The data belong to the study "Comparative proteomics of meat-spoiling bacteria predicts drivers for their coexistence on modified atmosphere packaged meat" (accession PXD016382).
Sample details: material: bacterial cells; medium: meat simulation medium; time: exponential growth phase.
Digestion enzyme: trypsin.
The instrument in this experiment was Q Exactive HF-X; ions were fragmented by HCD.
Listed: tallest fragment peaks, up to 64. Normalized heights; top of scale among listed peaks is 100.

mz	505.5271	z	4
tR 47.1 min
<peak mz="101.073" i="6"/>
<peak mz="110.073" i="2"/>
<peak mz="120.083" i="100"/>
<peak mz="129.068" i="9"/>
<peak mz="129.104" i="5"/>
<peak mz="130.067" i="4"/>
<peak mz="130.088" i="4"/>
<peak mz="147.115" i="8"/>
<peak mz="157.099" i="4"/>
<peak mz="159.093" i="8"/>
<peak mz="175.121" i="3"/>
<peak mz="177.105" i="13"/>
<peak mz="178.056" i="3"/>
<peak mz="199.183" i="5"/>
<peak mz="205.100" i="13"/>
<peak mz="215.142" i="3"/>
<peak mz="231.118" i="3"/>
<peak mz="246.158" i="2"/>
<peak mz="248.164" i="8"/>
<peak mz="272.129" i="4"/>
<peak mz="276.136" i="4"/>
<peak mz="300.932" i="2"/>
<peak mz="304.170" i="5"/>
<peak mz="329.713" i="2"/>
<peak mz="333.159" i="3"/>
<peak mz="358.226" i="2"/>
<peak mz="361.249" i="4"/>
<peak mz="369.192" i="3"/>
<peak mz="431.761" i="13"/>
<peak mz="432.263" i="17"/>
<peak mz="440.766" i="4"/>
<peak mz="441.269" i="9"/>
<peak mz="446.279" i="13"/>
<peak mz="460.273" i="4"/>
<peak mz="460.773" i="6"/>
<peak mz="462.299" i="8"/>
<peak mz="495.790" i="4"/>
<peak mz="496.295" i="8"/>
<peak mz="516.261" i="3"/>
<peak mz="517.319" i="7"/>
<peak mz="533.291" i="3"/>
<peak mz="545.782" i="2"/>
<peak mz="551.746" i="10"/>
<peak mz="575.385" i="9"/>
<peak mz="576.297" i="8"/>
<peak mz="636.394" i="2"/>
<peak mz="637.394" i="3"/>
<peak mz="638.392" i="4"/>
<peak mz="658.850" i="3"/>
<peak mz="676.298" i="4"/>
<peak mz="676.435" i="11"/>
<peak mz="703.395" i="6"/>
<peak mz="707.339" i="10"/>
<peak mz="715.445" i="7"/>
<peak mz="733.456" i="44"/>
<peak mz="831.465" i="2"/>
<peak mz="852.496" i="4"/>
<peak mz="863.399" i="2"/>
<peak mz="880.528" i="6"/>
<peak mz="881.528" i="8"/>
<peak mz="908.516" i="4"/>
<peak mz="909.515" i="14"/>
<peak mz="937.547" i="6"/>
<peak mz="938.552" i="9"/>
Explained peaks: 101.073: imm(Q) | 110.073: imm(H) | 120.083: imm(F) | 159.093: imm(W) | 175.121: y1 | 199.183: a2 | 246.158: y2 | 446.279: y4 | 517.319: y5 | 658.850: b11^2 | 703.395: y6 | 831.465: y7
Assignment: ILETHPNHFVQWASLAR
Estimated confidence: high
Chemical formula: C93H139N27O24; Theoretical neutral mass: 2018.0486 Da; Mass error: +15.2 ppm; Backbone bonds with an ion: 6 of 16; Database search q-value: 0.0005; Precursor neutral mass: 2018.079 Da
Likely co-fragmented peptide: AGFGTLTLTK (2+, m/z 504.80): 129.068: b2 | 147.115: y1 | 248.164: y2 | 276.136: b3 | 333.159: b4 | 361.249: y3 | 462.299: y4 | 575.385: y5 | 676.435: y6 | 733.456: y7 | 880.528: y8 | 937.547: y9